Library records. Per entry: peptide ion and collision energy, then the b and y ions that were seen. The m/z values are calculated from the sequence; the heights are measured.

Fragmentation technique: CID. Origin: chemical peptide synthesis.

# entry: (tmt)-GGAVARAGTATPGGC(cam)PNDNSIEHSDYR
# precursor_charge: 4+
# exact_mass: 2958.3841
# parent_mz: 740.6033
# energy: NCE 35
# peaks
(338.182,24%) "y2"
(339.154,4%) "y5^2"
(460.217,1%) "y7^2"
(503.733,1%) "y8^2"
(521.304,3%) "b10^2"
(540.241,3%) "y4"
(555.230,1%) "y14^3"
(560.755,4%) "y9^2"
(571.828,14%) "b11^2"
(618.268,2%) "y10^2"
(648.865,3%) "b13^2"
(663.950,2%) "y18^3"
(675.289,3%) "y11^2"
(677.300,10%) "y5"
(697.633,2%) "y19^3"
(716.640,9%) "y20^3"
(723.816,8%) "y12^2"
(757.391,18%) "b15^2"
(792.352,1%) "y22^3"
(803.831,2%) "y13^2"
(806.343,5%) "y6"
(807.391,6%) "b23^3"
(836.401,1%) "b24^3"
(849.054,1%) "y24^3"
(860.853,1%) "y15^2"
(862.939,4%) "b17^2"
(869.515,11%) "b8"
(872.733,1%) "y25^3"
(874.744,100%) "b25^3"
(909.379,3%) "y16^2"
(919.427,3%) "y7"
(920.452,15%) "b18^2"
(929.098,2%) "b26^3"
(977.474,2%) "b19^2"
(1006.459,1%) "y8"
(1020.990,3%) "b20^2"
(1077.532,2%) "b21^2"
(1120.502,2%) "y9"
(1142.648,6%) "b11"

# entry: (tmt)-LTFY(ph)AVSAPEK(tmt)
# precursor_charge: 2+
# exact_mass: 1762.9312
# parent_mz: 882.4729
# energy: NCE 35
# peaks
(343.254,16%) "b1"
(376.276,28%) "y1"
(444.302,11%) "b2"
(505.318,2%) "y2"
(591.370,5%) "b3"
(602.371,99%) "y3"
(673.408,30%) "y4"
(760.440,40%) "y5"
(834.400,100%) "b4"
(859.509,16%) "y6"
(905.437,11%) "b5"
(930.546,14%) "y7"
(1004.506,25%) "b6"
(1091.538,8%) "b7"
(1162.575,18%) "b8"
(1173.575,7%) "y8"
(1320.644,12%) "y9"
(1388.670,9%) "b10"
(1421.692,17%) "y10"

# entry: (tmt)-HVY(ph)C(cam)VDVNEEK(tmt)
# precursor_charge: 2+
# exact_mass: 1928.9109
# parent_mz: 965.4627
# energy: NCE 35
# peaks
(367.229,20%) "b1"
(376.276,23%) "y1"
(466.298,24%) "b2"
(505.318,22%) "y2"
(542.230,1%) "b6^2"
(634.361,11%) "y3"
(709.327,10%) "b3"
(748.404,31%) "y4"
(777.828,2%) "b10^2"
(847.472,100%) "y5"
(869.358,10%) "b4"
(968.426,1%) "b5"
(1061.568,11%) "y7"
(1083.453,86%) "b6"
(1182.522,19%) "b7"
(1221.598,13%) "y8"
(1296.565,7%) "b8"
(1425.607,12%) "b9"
(1464.628,24%) "y9"
(1554.650,15%) "b10"
(1563.696,27%) "y10"

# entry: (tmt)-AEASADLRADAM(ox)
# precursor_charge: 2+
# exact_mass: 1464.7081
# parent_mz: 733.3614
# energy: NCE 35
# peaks
(430.250,7%) "b2"
(501.287,2%) "b3"
(522.288,5%) "b8^2"
(588.319,2%) "b4"
(615.320,50%) "b10^2"
(650.838,7%) "b11^2"
(659.356,9%) "b5"
(692.340,59%) "y6"
(774.383,100%) "b6"
(887.467,2%) "b7"
(1036.473,2%) "y10"

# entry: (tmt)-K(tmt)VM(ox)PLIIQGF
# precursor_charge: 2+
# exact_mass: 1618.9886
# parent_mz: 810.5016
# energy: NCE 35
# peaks
(351.166,4%) "y3"
(464.250,4%) "y4"
(522.338,25%) "b5^2"
(577.334,2%) "y5"
(578.880,59%) "b6^2"
(587.428,6%) "b1"
(635.422,78%) "b7^2"
(686.497,7%) "b2"
(699.451,100%) "b8^2"
(727.962,29%) "b9^2"
(787.471,15%) "y7"
(833.532,15%) "b3"
(934.507,2%) "y8"
(1043.669,7%) "b5"
(1156.753,23%) "b6"
(1269.837,17%) "b7"

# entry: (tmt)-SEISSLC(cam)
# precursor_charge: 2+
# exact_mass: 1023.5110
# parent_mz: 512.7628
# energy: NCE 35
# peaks
(179.048,35%) "y1"
(292.133,10%) "y2"
(379.165,7%) "y3"
(446.245,2%) "b2"
(466.197,8%) "y4"
(559.329,12%) "b3"
(579.281,2%) "y5"
(646.361,9%) "b4"
(733.393,15%) "b5"
(846.477,100%) "b6"

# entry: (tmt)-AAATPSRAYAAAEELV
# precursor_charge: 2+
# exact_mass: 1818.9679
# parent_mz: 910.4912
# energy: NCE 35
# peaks
(301.207,3%) "b1"
(372.244,4%) "b2"
(443.282,6%) "b3"
(544.329,7%) "b4"
(559.811,1%) "b9^2"
(595.330,3%) "b10^2"
(631.330,7%) "y6"
(666.367,10%) "b12^2"
(730.888,35%) "b13^2"
(795.410,100%) "b14^2"
(851.952,35%) "b15^2"
(884.515,1%) "b7"
(955.552,1%) "b8"
(1118.616,3%) "b9"
(1189.653,3%) "b10"
(1260.690,4%) "b11"
(1276.653,10%) "y12"
(1331.727,4%) "b12"
(1377.701,4%) "y13"
(1448.738,3%) "y14"
(1460.770,3%) "b13"
(1519.775,4%) "y15"
(1589.812,2%) "b14"

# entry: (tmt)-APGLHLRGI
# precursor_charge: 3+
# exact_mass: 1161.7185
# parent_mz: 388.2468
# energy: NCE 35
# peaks
(298.187,100%) "y5^2"
(301.207,6%) "b1"
(345.224,17%) "y3"
(353.216,34%) "b5^2"
(354.729,5%) "y6^2"
(409.758,2%) "b6^2"
(431.767,9%) "y8^2"
(455.282,36%) "b3"
(458.309,80%) "y4"
(487.809,1%) "b7^2"
(516.319,4%) "b8^2"
(568.366,74%) "b4"
(595.367,28%) "y5"

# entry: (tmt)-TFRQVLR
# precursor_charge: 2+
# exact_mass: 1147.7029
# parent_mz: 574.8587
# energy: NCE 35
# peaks
(175.119,36%) "y1"
(288.203,9%) "y2"
(331.218,9%) "b1"
(381.727,9%) "b4^2"
(387.271,5%) "y3"
(431.261,9%) "b5^2"
(478.286,14%) "b2"
(487.803,41%) "b6^2"
(515.330,23%) "y4"
(634.387,14%) "b3"
(671.431,5%) "y5"
(762.446,5%) "b4"
(818.500,9%) "y6"
(861.514,9%) "b5"
(974.598,100%) "b6"

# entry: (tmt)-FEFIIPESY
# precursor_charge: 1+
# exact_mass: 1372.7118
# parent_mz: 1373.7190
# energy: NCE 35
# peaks
(506.281,14%) "b2"
(608.293,1%) "y5"
(653.350,30%) "b3"
(766.434,60%) "b4"
(879.518,100%) "b5"
(976.570,1%) "b6"
(1105.613,11%) "b7"
(1192.645,13%) "b8"

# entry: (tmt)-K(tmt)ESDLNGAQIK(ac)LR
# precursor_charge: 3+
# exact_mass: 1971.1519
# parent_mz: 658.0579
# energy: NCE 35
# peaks
(288.203,2%) "y2"
(294.218,2%) "b1^2"
(358.739,13%) "b2^2"
(402.255,7%) "b3^2"
(458.309,8%) "y3"
(459.768,100%) "b4^2"
(516.310,13%) "b5^2"
(571.393,11%) "y4"
(573.332,35%) "b6^2"
(587.428,5%) "b1"
(601.843,15%) "b7^2"
(628.852,3%) "y11^2"
(637.361,34%) "b8^2"
(693.373,5%) "y12^2"
(699.451,12%) "y5"
(701.391,42%) "b9^2"
(716.471,1%) "b2"
(757.933,22%) "b10^2"
(770.488,11%) "y6"
(803.503,1%) "b3"
(827.510,21%) "y7"
(842.985,17%) "b11^2"
(899.527,17%) "b12^2"
(918.530,4%) "b4"
(941.553,15%) "y8"
(1031.614,2%) "b5"
(1054.637,34%) "y9"
(1145.657,1%) "b6"
(1169.664,2%) "y10"
(1256.696,4%) "y11"
(1273.715,2%) "b8"
(1385.738,2%) "y12"

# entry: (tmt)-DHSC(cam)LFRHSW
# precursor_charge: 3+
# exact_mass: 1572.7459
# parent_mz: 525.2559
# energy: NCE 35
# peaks
(205.097,13%) "y1"
(241.632,9%) "b2^2"
(285.148,8%) "b3^2"
(292.129,27%) "y2"
(293.148,7%) "y4^2"
(345.197,39%) "b1"
(365.163,28%) "b4^2"
(366.682,4%) "y5^2"
(421.705,13%) "b5^2"
(423.224,7%) "y6^2"
(429.188,9%) "y3"
(482.256,47%) "b2"
(495.239,12%) "b6^2"
(503.240,14%) "y7^2"
(546.756,20%) "y8^2"
(569.288,11%) "b3"
(573.290,29%) "b7^2"
(585.289,17%) "y4"
(615.285,34%) "y9^2"
(641.819,98%) "b8^2"
(685.335,100%) "b9^2"
(729.319,5%) "b4"
(732.358,34%) "y5"
(842.403,3%) "b5"
(845.442,19%) "y6"
(989.471,3%) "b6"
(1005.472,6%) "y7"